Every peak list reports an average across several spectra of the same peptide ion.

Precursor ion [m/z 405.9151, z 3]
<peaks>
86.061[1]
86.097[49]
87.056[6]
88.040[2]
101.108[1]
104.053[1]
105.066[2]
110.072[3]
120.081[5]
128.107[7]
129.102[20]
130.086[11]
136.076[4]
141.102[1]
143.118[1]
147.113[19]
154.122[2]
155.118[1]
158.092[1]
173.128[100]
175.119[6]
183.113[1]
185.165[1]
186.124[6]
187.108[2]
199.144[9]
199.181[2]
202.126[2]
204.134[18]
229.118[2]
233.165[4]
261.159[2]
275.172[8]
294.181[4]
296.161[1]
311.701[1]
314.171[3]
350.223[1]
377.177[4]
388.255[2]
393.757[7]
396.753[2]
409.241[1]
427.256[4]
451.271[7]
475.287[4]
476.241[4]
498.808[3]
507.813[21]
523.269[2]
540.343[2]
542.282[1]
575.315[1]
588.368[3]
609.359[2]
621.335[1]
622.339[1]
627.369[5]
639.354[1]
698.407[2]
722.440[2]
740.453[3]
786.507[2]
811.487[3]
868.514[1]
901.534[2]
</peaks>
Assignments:
y1 147.113
y2 204.134
y3 275.172
y4 388.255
y5 475.287
y6 588.368
y1-H2O 129.102
y1-NH3 130.086
y2-H2O 186.124
y2-NH3 187.108
b2-H2O 183.113
a2 173.128
int(ID) 229.118
immonium L/I 86.097
immonium D 88.040
immonium K 101.108
What it could be: {"SIIDK[+71.0371]LSLAGK": 0.99}
Molecular formula: C54H98N14O17; Protein: Bacterial non-heme ferritin (ftnA, P0A998); Protein positions: 136-146; Taxon: Escherichia coli

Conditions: The sample originates from Escherichia coli. Tandem mass spectra were obtained by HCD.